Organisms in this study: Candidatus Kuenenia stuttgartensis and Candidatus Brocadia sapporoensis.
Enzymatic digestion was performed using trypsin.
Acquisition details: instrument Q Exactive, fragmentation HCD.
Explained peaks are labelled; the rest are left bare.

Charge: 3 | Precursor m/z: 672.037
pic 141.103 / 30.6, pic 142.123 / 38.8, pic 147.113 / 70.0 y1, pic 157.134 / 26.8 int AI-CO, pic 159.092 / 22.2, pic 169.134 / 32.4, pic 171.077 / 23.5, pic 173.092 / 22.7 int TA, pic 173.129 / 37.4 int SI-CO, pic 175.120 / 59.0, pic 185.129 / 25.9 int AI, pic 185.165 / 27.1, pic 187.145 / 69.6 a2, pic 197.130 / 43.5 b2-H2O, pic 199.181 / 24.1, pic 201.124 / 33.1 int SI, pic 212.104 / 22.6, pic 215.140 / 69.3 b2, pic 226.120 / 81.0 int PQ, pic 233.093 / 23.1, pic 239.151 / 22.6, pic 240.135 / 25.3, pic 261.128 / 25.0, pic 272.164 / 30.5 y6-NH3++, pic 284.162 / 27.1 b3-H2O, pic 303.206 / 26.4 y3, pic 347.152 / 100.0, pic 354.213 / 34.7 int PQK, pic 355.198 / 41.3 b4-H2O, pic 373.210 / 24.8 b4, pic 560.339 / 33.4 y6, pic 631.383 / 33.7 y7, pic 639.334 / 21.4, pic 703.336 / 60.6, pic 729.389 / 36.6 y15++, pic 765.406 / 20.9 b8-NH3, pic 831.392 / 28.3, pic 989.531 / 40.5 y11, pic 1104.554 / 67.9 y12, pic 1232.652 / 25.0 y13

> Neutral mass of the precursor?
In daltons, 2013.089, from (m/z − 1.00728) × 3.

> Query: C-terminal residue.
Lysine (K).

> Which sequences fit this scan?
  LTSAIAPQKN[Deamidated]GETAAGSIGVK 99%

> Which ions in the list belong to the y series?
y1, y3, y6, y7, y11, y12, y13 and y15.

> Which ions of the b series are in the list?
b2 and b4.

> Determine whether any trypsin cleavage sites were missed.
Missed cleavages: 1; C-terminal to K9.

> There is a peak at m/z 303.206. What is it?
m/z 303.206 = y3; the last 3 residues (GVK), charge 1+.